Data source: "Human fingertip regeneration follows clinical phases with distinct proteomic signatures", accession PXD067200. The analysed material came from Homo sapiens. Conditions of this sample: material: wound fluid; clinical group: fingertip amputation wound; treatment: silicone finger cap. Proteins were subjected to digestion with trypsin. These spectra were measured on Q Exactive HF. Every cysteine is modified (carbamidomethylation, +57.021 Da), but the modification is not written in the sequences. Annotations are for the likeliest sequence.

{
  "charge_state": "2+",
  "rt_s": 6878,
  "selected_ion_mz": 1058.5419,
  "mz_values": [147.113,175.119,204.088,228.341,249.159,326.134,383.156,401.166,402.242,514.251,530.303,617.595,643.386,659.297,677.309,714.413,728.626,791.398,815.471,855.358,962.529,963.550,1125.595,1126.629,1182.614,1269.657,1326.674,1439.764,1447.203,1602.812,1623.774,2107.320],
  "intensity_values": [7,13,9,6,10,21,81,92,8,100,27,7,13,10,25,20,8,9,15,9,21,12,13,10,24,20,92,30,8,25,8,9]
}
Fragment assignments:
175.12: y1+
402.24: y3+
530.30: y4+
643.39: y5+
714.41: y6+
815.47: y7+
962.53: y8+
1125.60: y9+
1182.61: y10+
1269.66: y11+
1326.67: y12+
1439.76: y13+
1602.81: y14+
401.17: b4+
514.25: b5+
677.31: b6+
326.13: b3-H2O+
383.16: b4-H2O+
659.30: b6-H2O+
Candidate peptides:
  (fo)-IDSGLYLGSGYFTAIQNLR	highly likely, 85%
  none of these	less likely, 15%
Modified residues: formylation on the N-terminus; Mass error: +2.6 ppm; Cleavages seen: 14 of 18; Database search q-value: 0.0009; From protein: Lactotransferrin (LTF, P02788); Location: 333-351; Organism: Homo sapiens; Measured neutral mass: 2115.069 Da